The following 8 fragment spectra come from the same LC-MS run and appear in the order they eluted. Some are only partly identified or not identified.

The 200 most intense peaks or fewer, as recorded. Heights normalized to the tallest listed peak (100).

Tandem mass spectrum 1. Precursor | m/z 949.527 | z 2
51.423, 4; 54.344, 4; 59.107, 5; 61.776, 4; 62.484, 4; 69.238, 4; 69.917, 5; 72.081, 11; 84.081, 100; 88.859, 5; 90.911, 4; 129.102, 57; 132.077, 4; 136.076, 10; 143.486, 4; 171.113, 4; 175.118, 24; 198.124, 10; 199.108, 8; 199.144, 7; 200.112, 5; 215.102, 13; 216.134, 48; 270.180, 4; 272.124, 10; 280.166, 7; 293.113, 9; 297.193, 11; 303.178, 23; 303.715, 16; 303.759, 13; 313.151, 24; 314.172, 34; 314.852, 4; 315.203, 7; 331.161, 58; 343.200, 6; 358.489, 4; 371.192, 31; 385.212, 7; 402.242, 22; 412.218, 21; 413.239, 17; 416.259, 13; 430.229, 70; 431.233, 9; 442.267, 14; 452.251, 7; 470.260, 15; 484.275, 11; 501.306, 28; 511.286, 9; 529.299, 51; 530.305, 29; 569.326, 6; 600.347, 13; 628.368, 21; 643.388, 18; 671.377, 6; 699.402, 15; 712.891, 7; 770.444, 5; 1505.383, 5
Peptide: SKDVVVAAQNSGVLNIQR - high
Modified residues: none | Protein: Exopolysaccharide export protein/domain GumC/Wzc1 (GumC) (R53137_KAKDMLNK_00104, A0ABN9YNG7) | Protein positions: 654-671 | Precursor neutral mass: 1897.039 Da | Order not fixed by the main ion series: S1-K2, Q9-V13, L14-N15
Ion assignments:
mz,ion
175.118,y1
303.178,y2
416.259,y3
643.388,y5
216.134,b2
331.161,b3
430.229,b4
529.299,b5
628.368,b6
699.402,b7
770.444,b8
198.124,b2-H2O
199.108,b2-NH3
313.151,b3-H2O
412.218,b4-H2O
511.286,b5-H2O
501.306,a5
171.113,VA internal
199.144,VV internal
215.102,DV internal
270.180,VVA internal
314.172,DVV internal
343.200,KDV internal
413.239,DVVV internal
442.267,KDVV internal
72.081,V immonium
84.081,K-NH3 immonium
431.233,b4 13C
530.305,b5 13C

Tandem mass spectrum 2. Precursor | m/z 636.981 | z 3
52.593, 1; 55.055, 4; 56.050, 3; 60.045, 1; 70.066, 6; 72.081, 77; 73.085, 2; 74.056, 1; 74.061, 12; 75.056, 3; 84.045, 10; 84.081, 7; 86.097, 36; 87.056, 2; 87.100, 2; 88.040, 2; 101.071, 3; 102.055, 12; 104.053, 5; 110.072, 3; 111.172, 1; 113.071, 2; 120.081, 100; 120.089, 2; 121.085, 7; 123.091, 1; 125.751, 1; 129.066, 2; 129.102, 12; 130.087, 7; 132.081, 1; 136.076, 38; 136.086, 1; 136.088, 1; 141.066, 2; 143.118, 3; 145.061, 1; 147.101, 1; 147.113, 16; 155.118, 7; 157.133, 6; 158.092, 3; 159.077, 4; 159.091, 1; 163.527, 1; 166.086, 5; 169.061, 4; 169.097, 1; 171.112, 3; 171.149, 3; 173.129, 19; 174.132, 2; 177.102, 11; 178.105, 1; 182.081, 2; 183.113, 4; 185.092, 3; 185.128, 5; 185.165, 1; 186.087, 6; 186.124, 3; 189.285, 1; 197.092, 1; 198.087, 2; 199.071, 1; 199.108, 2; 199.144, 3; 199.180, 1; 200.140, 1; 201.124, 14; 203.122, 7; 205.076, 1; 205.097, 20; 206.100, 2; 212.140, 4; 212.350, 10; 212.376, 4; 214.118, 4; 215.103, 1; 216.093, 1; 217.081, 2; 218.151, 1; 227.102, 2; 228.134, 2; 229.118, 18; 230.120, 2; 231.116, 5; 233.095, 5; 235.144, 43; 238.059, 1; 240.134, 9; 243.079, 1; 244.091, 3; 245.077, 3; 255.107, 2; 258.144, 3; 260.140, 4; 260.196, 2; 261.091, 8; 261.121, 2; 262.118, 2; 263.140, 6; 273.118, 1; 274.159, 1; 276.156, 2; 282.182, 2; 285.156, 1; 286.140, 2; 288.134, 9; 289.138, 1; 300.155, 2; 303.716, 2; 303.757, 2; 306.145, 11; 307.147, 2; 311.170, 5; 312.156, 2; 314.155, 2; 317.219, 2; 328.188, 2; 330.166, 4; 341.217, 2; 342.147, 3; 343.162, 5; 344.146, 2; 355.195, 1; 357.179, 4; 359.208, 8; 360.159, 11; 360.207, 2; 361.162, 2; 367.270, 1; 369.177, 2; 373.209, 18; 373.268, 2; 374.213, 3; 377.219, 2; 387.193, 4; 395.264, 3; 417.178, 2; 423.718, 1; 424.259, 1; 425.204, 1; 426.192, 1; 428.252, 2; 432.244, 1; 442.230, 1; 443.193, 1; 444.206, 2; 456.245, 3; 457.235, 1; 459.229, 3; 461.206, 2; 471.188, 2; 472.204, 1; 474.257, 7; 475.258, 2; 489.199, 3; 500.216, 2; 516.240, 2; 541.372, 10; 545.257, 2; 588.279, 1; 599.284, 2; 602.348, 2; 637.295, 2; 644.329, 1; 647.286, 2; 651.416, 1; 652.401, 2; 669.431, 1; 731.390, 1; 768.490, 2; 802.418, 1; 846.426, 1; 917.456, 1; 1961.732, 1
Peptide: FGTVEMVEVADEKTPEK - high
Modified residues: none | Protein: Ribosomal RNA large subunit methyltransferase H (rlmH, A0A3F3HAW4) | Protein positions: 30-46 | Precursor neutral mass: 1907.921 Da | Order not fixed by the main ion series: F1-G2, V4-V9
Ion assignments:
mz,ion
147.113,y1
74.061,y1 2+
276.156,y2
373.209,y3
474.257,y4
602.348,y5
731.390,y6
846.426,y7
423.718,y7 2+
917.456,y8
459.229,y8 2+
205.097,b2
306.145,b3
129.102,y1-H2O
130.087,y1-NH3
258.144,y2-H2O
355.195,y3-H2O
456.245,y4-H2O
457.235,y4-NH3
229.118,y4-NH3 2+
288.134,b3-H2O
516.240,b5-H2O
647.286,b6-H2O
177.102,a2
141.066,GT-H2O internal
143.118,VA-CO internal
159.077,GT internal
171.112,VA internal
173.129,TV-CO internal
183.113,TV-H2O internal
199.108,TP internal
201.124,TV internal
203.122,MV-CO internal
217.081,DE-CO internal
227.102,PE internal
231.116,MV internal
233.095,EM-CO internal
243.079,EM-H2O internal
245.077,DE internal
261.091,EM internal
286.140,VAD internal
300.155,EVA internal
312.156,TVE-H2O internal
328.188,VEV internal
330.166,TVE internal
342.147,VEM-H2O internal
360.159,VEM internal
444.206,ADEK internal
461.206,TVEM internal
489.199,EMVE internal
70.066,P immonium
72.081,V immonium
84.045,E-H2O immonium
84.081,K-NH3 immonium
88.040,D immonium
102.055,E immonium
104.053,M immonium
120.081,F immonium
73.085,V immonium 13C
121.085,F immonium 13C
174.132,TV-CO internal 13C
178.105,a2 13C
206.100,b2 13C
289.138,b3-H2O 13C
307.147,b3 13C
361.162,VEM internal 13C
374.213,y3 13C
475.258,y4 13C

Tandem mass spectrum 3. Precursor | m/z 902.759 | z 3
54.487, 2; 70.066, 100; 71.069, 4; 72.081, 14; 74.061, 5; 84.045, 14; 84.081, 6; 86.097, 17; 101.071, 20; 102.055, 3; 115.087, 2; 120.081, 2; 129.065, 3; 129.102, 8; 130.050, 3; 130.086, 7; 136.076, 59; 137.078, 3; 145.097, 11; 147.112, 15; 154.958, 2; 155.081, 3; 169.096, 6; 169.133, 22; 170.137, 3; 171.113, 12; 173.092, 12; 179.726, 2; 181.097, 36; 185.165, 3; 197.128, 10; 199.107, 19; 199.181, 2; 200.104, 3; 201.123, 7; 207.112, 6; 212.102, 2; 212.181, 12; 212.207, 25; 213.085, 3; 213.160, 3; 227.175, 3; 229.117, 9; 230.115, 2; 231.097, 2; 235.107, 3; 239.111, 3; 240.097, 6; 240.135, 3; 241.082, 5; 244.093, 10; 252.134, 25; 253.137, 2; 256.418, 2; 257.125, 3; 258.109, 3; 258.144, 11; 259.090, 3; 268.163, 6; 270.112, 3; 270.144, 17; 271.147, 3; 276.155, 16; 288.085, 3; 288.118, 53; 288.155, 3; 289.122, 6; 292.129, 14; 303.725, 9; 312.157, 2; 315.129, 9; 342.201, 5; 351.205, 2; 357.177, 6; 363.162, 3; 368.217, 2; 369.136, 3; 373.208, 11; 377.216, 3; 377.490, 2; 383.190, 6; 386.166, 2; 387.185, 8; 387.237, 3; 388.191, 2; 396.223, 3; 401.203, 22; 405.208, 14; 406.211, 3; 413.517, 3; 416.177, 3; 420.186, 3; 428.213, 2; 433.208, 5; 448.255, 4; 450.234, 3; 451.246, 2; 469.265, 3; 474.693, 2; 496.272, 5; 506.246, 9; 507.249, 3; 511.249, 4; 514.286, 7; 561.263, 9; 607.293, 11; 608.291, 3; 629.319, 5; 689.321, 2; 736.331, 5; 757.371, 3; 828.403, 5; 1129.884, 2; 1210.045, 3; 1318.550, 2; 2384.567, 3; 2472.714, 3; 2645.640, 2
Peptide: TADLLDQAPVPTAYQQEEETTEEK - high
Modified residues: none | Precursor neutral mass: 2705.255 Da | Order not fixed by the main ion series: T1-A2, P9-E18, T21-E22
Ion assignments:
mz,ion
147.112,y1
74.061,y1 2+
276.155,y2
506.246,y4
607.293,y5
736.331,y6
173.092,b2
288.118,b3
401.203,b4
514.286,b5
629.319,b6
757.371,b7
828.403,b8
129.102,y1-H2O
130.086,y1-NH3
258.144,y2-H2O
387.185,y3-H2O
155.081,b2-H2O
270.112,b3-H2O
383.190,b4-H2O
496.272,b5-H2O
145.097,a2
373.208,a4
169.096,AP internal
169.133,PV-CO internal
171.113,PT-CO internal
181.097,PT-H2O internal
197.128,PV internal
199.107,PT internal
199.181,LL-CO internal
200.104,QA internal
201.123,DL-CO internal
207.112,AY-CO internal
213.085,ET-H2O internal
227.175,LL internal
229.117,DL internal
230.115,QE-CO internal
231.097,ET internal
235.107,AY internal
240.097,QE-H2O internal
241.082,EE-H2O internal
244.093,DQ internal
252.134,PTA-H2O internal
257.125,QQ internal
258.109,QE internal
259.090,EE internal
268.163,APV internal
270.144,PTA internal
292.129,YQ internal
315.129,DQA internal
342.201,DLL internal
357.177,LDQ internal
386.166,QQE internal
396.223,QAPV internal
420.186,YQQ internal
428.213,LDQA internal
433.208,PTAY internal
561.263,PTAYQ internal
689.321,PTAYQQ internal
70.066,P immonium
72.081,V immonium
84.045,E-H2O immonium
84.081,K-NH3 immonium
86.097,L/I immonium
101.071,Q immonium
102.055,E immonium
136.076,Y immonium
71.069,P immonium 13C
137.078,Y immonium 13C
170.137,PV-CO internal 13C
253.137,PTA-H2O internal 13C
271.147,PTA internal 13C
289.122,b3 13C
388.191,y3-H2O 13C
507.249,y4 13C
608.291,y5 13C

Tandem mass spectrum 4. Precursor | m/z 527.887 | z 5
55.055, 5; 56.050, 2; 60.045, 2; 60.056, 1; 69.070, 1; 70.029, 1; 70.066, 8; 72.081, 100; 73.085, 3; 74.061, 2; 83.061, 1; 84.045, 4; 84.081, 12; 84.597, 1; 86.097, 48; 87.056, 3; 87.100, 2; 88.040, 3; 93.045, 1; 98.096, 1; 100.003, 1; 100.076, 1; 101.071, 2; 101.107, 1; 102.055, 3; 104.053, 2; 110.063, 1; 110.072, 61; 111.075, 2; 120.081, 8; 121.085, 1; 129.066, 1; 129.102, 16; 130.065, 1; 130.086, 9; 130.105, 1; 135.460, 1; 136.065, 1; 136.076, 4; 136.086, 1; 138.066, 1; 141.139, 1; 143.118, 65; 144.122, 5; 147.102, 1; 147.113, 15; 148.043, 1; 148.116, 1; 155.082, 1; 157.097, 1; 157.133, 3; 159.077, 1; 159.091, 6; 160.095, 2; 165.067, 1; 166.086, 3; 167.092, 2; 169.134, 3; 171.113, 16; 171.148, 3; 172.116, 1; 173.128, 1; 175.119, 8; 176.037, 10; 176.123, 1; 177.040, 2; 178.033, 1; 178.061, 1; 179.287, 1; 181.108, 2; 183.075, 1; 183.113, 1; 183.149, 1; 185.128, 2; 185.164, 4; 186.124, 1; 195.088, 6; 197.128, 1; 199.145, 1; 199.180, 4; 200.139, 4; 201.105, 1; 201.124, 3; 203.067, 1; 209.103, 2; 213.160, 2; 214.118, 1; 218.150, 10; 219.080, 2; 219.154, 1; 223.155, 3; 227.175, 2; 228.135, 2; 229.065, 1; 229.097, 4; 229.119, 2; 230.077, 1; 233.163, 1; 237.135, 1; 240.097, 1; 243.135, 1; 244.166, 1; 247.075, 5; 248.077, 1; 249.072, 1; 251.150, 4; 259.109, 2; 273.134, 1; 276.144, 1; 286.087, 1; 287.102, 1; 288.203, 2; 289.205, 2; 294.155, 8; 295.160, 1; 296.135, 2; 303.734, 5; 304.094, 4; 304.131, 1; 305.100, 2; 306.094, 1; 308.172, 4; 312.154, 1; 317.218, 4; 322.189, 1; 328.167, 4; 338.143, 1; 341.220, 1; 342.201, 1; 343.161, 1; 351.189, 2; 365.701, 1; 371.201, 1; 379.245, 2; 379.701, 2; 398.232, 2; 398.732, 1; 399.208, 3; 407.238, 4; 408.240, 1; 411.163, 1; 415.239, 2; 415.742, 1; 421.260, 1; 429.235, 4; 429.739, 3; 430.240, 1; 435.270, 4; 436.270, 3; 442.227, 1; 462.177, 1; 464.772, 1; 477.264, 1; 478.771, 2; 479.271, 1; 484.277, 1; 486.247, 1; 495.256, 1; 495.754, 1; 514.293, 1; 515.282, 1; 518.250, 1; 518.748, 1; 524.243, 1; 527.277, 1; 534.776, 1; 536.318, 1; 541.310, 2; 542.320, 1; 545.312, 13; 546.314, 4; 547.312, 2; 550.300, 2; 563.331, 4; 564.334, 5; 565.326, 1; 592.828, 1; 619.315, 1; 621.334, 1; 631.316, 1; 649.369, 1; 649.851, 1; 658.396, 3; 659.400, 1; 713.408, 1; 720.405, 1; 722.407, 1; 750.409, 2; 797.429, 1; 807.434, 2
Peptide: AVVGHLIEAHVLDNVDSAHLPMVAK - fairly high
Modified residues: none | Protein: ATP synthase gamma chain (atpG, A0ABM9MW43) | Protein positions: 51-75 | Precursor neutral mass: 2634.399 Da | Order not fixed by the main ion series: A1-V2, V3-H10, V11-V15, S17-A18, P21-M22
Ion assignments:
mz,ion
147.113,y1
74.061,y1 2+
218.150,y2
317.218,y3
545.312,y5
658.396,y6
398.232,y7 2+
477.264,y9 2+
534.776,y10 2+
171.113,b2
514.293,b10 2+
129.102,y1-H2O
130.086,y1-NH3
200.139,y2-H2O
201.124,y2-NH3
143.118,a2
157.097,VG internal
159.077,SA internal
167.092,GH-CO internal
171.148,VV-CO internal
181.108,AH-CO internal
185.164,VL-CO internal
186.124,NV-CO internal
195.088,GH internal
199.145,VV internal
199.180,LI-CO internal
203.067,DS internal
209.103,AH internal
213.160,VL internal
214.118,NV internal
223.155,HL-CO internal
227.175,LI internal
229.119,LD internal
230.077,DN internal
237.135,HV internal
243.135,IE internal
251.150,HL internal
294.155,VGH internal
296.135,SAH internal
308.172,GHL internal
322.189,AHL internal
328.167,PMV internal
338.143,EAH internal
343.161,LDN internal
399.208,PMVA internal
407.238,VGHL internal
411.163,DSAH internal
442.227,VLDN internal
60.045,S immonium
70.066,P immonium
72.081,V immonium
84.045,E-H2O immonium
84.081,K-NH3 immonium
86.097,L/I immonium
87.056,N immonium
88.040,D immonium
101.107,K immonium
102.055,E immonium
104.053,M immonium
110.072,H immonium
73.085,V immonium 13C
87.100,L/I immonium 13C
111.075,H immonium 13C
130.105,y1-H2O 13C
144.122,a2 13C
148.116,y1 13C
172.116,b2 13C
219.154,y2 13C
295.160,VGH internal 13C
398.732,y7 2+ 13C
408.240,VGHL internal 13C
546.314,y5 13C
547.312,y5 13C2
659.400,y6 13C

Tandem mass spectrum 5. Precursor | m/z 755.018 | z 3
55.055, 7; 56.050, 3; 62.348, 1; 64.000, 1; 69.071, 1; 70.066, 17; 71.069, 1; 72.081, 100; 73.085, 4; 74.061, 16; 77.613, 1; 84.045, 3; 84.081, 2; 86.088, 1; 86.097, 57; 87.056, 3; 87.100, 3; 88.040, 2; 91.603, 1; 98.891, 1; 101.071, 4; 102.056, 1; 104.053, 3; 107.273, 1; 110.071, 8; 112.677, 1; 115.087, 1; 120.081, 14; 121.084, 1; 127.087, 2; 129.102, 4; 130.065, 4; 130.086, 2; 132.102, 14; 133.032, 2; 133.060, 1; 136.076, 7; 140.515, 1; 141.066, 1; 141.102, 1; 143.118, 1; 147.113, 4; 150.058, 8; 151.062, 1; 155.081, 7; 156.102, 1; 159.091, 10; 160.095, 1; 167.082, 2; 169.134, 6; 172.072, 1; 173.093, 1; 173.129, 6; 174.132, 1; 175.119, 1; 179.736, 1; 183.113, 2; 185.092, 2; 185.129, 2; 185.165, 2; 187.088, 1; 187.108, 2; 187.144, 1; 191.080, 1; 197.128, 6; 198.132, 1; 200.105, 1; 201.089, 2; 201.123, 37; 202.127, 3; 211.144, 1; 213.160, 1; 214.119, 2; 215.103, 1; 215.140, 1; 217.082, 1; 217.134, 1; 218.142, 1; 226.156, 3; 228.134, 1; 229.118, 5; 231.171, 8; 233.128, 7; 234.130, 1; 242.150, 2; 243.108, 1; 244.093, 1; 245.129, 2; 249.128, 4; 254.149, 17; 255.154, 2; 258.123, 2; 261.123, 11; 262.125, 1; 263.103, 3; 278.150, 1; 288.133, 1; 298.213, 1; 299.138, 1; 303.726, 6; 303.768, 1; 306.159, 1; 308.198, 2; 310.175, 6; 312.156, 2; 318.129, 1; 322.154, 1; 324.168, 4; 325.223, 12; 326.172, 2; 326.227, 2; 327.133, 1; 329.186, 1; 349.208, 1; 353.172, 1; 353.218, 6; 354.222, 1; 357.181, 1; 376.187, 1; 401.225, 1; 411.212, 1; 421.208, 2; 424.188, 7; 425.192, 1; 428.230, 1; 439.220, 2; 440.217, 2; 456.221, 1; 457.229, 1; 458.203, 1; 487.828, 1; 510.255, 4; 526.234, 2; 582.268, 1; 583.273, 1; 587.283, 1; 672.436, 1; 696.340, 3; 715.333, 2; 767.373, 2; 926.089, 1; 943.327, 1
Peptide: DIPYYWTTDVNGAAWAEYK - fairly high
Modified residues: none | Protein: Fructokinase (FTRO_0070900, A0A3F3H2T3) | Protein positions: 98-116 | Precursor neutral mass: 2262.032 Da | Order not fixed by the main ion series: D1-I2, Y4-A13
Ion assignments:
mz,ion
147.113,y1
74.061,y1 2+
310.175,y2
439.220,y3
510.255,y4
696.340,y5
767.373,y6
229.118,b2
326.172,b3
129.102,y1-H2O
130.086,y1-NH3
421.208,y3-H2O
88.040,a1
201.123,a2
172.072,NG internal
173.093,AE-CO internal
187.108,DV-CO internal
200.105,GAA internal
201.089,AE internal
211.144,IP internal
214.119,VN internal
215.103,DV internal
217.082,TD internal
233.128,PY-CO internal
243.108,NGA internal
258.123,AW internal
261.123,PY internal
288.133,WT internal
299.138,YY-CO internal
318.129,TTD internal
327.133,YY internal
424.188,PYY internal
458.203,AWAE internal
70.066,P immonium
72.081,V immonium
84.045,E-H2O immonium
84.081,K-NH3 immonium
86.097,L/I immonium
87.056,N immonium
102.056,E immonium
136.076,Y immonium
159.091,W immonium
71.069,P immonium 13C
73.085,V immonium 13C
87.100,L/I immonium 13C
160.095,W immonium 13C
202.127,a2 13C
234.130,PY-CO internal 13C
262.125,PY internal 13C
425.192,PYY internal 13C

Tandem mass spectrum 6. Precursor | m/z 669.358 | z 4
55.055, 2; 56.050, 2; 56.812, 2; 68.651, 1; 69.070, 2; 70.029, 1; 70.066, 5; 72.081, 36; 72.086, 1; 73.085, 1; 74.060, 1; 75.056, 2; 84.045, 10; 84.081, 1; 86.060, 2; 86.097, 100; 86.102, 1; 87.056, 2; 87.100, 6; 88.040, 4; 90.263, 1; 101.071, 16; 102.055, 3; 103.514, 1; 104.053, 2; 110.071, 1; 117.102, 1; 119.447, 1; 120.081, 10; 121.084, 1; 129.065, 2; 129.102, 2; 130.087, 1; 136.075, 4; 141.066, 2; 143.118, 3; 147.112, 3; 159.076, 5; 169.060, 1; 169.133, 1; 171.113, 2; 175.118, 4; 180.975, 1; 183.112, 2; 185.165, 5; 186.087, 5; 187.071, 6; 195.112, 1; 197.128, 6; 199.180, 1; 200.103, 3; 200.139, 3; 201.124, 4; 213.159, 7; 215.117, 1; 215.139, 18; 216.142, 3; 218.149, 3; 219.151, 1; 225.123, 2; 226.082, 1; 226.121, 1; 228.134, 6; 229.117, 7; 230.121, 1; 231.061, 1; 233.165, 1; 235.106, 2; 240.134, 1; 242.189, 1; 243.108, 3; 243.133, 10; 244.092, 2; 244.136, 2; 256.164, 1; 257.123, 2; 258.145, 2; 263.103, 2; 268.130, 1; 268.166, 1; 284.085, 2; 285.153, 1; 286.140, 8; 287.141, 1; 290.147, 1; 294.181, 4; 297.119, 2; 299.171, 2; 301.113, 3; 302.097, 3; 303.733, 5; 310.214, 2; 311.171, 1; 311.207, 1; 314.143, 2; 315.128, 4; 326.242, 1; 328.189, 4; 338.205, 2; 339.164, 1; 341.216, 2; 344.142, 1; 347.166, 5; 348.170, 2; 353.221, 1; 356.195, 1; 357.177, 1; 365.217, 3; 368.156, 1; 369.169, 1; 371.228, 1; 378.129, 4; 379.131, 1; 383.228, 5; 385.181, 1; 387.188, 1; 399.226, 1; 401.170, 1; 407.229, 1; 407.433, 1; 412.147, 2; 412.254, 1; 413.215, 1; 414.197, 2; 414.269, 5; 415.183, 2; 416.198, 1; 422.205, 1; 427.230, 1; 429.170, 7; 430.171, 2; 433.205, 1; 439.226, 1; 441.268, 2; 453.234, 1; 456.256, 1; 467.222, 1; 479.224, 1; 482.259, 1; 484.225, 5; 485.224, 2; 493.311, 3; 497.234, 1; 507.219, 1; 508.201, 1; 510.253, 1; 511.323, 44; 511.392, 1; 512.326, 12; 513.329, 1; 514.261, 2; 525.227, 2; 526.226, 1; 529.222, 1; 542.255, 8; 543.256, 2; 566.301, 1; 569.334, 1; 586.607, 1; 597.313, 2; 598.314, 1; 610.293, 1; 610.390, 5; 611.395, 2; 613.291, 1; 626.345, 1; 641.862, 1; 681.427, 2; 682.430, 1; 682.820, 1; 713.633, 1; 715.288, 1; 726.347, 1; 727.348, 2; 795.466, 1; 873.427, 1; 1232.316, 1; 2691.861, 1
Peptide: DAQNIADDLGQDLVLVQANAVPPVAK - fairly high
Modified residues: none | Precursor neutral mass: 2673.403 Da | Order not fixed by the main ion series: D1-A2, D7-A18, P23-V24
Ion assignments:
mz,ion
147.112,y1
74.060,y1 2+
218.149,y2
414.269,y4
511.323,y5
256.164,y5 2+
610.390,y6
681.427,y7
341.216,y7 2+
795.466,y8
187.071,b2
315.128,b3
429.170,b4
542.255,b5
613.291,b6
129.102,y1-H2O
130.087,y1-NH3
200.139,y2-H2O
201.124,y2-NH3
169.060,b2-H2O
297.119,b3-H2O
412.147,b4-NH3
525.227,b5-NH3
88.040,a1
159.076,a2
514.261,a5
143.118,LG-CO internal
169.133,VP-CO internal
171.113,LG internal
185.165,LV-CO internal
186.087,GQ internal
195.112,PP internal
197.128,VP internal
200.103,AQ internal
213.159,LV internal
228.134,NI internal
229.117,DL internal
231.061,DD internal
243.108,QN internal
244.092,QD internal
257.123,ANA internal
268.166,AVP internal
285.153,NAV internal
286.140,DLG internal
294.181,VPP internal
299.171,NIA internal
301.113,GQD internal
302.097,ADD internal
314.143,AQN internal
326.242,LVL internal
344.142,DDL internal
357.177,QDL internal
365.217,AVPP internal
385.181,QANA internal
412.254,LVQA internal
413.215,VQAN internal
414.197,NIAD internal
415.183,IADD internal
427.230,AQNI internal
441.268,DLVL internal
70.066,P immonium
72.081,V immonium
84.045,Q-NH3 immonium
84.081,K-NH3 immonium
86.097,L/I immonium
87.056,N immonium
101.071,Q immonium
73.085,V immonium 13C
87.100,L/I immonium 13C
219.151,y2 13C
230.121,DL internal 13C
287.141,DLG internal 13C
430.171,b4 13C
512.326,y5 13C
513.329,y5 13C2
526.226,b5-NH3 13C
543.256,b5 13C
611.395,y6 13C
682.430,y7 13C

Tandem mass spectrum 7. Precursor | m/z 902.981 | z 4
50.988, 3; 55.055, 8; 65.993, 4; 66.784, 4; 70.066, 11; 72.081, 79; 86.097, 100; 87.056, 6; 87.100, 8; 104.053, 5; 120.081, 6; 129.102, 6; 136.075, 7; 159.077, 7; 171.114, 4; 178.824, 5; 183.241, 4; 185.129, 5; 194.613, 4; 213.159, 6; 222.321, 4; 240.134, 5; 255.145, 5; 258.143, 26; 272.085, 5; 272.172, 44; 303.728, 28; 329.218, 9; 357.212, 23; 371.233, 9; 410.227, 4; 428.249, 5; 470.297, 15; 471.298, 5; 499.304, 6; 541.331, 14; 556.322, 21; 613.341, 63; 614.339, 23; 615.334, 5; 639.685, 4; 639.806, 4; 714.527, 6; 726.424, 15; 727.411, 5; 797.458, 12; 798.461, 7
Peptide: TGVVIATSGPGVGNLVTGLMTANAESDSVLAIGGQVPR - fairly high
Modified residues: none | Precursor neutral mass: 3607.895 Da | Order not fixed by the main ion series: T1-G2, T7-L30, P37-R38
Ion assignments:
mz,ion
272.172,y2
371.233,y3
499.304,y4
556.322,y5
613.341,y6
726.424,y7
797.458,y8
159.077,b2
258.143,b3
357.212,b4
470.297,b5
541.331,b6
255.145,y2-NH3
240.134,b3-H2O
329.218,a4
171.114,GL internal
185.129,IA internal
213.159,VI internal
428.249,NLVT internal
70.066,P immonium
72.081,V immonium
86.097,L/I immonium
87.056,N immonium
104.053,M immonium
87.100,L/I immonium 13C
471.298,b5 13C
614.339,y6 13C
798.461,y8 13C

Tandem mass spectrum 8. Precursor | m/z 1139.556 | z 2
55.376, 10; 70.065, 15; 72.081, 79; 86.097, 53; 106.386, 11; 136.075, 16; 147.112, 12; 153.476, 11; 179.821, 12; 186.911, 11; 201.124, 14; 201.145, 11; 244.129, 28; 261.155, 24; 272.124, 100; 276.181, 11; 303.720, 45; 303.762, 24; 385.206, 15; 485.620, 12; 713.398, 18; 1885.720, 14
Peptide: DGVISDFDITEAMLTYFVNK - low
Precursor neutral mass: 2277.097 Da
Ion assignments:
mz,ion
147.112,y1
261.155,y2
272.124,b3
385.206,b4
244.129,a3
201.124,IS internal
72.081,V immonium
86.097,L/I immonium
136.075,Y immonium

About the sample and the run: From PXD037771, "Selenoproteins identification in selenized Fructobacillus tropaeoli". The specimen is from Fructobacillus tropaeoli. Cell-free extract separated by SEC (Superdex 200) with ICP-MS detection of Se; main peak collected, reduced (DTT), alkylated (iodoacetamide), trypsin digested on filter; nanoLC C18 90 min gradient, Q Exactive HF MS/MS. Proteolysis was carried out with trypsin. Acquisition details: instrument Q Exactive HF, fragmentation HCD.